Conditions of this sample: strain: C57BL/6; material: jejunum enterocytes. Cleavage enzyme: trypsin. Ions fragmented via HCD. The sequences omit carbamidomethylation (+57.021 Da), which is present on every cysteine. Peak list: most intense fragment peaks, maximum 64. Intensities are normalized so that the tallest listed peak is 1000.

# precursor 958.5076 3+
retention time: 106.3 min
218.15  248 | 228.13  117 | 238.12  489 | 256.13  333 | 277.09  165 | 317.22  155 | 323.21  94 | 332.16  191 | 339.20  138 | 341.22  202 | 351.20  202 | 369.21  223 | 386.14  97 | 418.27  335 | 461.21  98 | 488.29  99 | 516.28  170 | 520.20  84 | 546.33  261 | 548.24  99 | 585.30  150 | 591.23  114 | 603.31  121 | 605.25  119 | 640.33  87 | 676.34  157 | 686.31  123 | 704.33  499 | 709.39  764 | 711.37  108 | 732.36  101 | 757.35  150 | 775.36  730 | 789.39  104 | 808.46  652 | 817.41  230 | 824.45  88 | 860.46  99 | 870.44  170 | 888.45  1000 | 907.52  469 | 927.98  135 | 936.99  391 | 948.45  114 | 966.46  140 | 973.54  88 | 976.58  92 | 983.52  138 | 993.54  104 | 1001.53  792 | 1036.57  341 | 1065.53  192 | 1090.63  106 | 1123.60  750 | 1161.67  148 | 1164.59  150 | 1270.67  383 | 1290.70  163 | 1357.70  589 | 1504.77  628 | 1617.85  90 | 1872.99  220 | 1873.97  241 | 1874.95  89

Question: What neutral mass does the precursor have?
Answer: That works out to 2872.501 Da: (m/z − 1.00728) × 3.

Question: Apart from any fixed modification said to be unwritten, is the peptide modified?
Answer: Yes, the following: oxidation on M3.

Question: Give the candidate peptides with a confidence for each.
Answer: AIM[+15.9949]ESGVALLPGTIFSFSEVVYQTVAK (secure, 99%)

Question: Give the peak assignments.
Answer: y2 (218.15), internal GVA (228.13), internal PGT-H2O (238.12), internal PGT (256.13), internal M[+15.9949]E (277.09), y3 (317.22), b3 (332.16), internal GVAL (341.22), internal LPGT (369.21), y4 (418.27), b4 (461.21), internal PGTIF (516.28), y5 (546.33), b5 (548.24), internal PGTIFS (603.31), b6 (605.25), b7-CH4SO (640.33), a7 (676.34), b7-H2O (686.31), b7 (704.33), y6 (709.39), b8-CH4SO (711.37), b8-H2O (757.35), b8 (775.36), y7 (808.46), b9-CH4SO (824.45), a9 (860.46), b9-H2O (870.44), b9 (888.45), y8 (907.52), y17-H2O++ (927.98), y17++ (936.99), a10 (973.54), b10-H2O (983.52), y18++ (993.54), b10 (1001.53), y9 (1036.57), y10 (1123.60), y11 (1270.67), y12 (1357.70), y13 (1504.77), y14 (1617.85)